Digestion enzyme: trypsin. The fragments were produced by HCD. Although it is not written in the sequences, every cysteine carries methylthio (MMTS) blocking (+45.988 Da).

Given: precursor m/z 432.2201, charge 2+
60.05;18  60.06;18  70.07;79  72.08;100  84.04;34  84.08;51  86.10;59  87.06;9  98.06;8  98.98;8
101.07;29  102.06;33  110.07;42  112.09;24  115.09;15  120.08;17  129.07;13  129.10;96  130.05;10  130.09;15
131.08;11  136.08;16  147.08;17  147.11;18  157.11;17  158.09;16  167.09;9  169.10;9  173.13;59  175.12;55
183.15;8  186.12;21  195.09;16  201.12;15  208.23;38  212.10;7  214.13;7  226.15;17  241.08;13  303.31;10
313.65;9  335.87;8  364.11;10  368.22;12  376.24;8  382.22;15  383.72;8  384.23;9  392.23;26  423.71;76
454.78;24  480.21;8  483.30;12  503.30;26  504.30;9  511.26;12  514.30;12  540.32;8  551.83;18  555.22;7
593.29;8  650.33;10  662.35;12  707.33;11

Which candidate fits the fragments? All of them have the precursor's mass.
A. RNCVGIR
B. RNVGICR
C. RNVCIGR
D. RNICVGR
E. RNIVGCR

Candidate E: RNIVGCR. The counts of b and y ions that match are 3 for A, 4 for B, 3 for C, 5 for D and 7 for E.

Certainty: confident
Fragment matches: y1+ +R = 175.12 | y4+ +VGC = 480.21 | y5+ +I = 593.29 | y6+ +N = 707.33 | b3+ +RNI = 384.23 | b4+ +V = 483.30 | b5+ +G = 540.32 | y1-H2O+ = 157.11 | y1-NH3+ = 158.09 | y3-NH3+ = 364.11 | precursor-NH3++ = 423.71 | imm. V = 72.08 | imm. L/I = 86.10 | imm. N = 87.06 | imm. R-NH3 = 112.09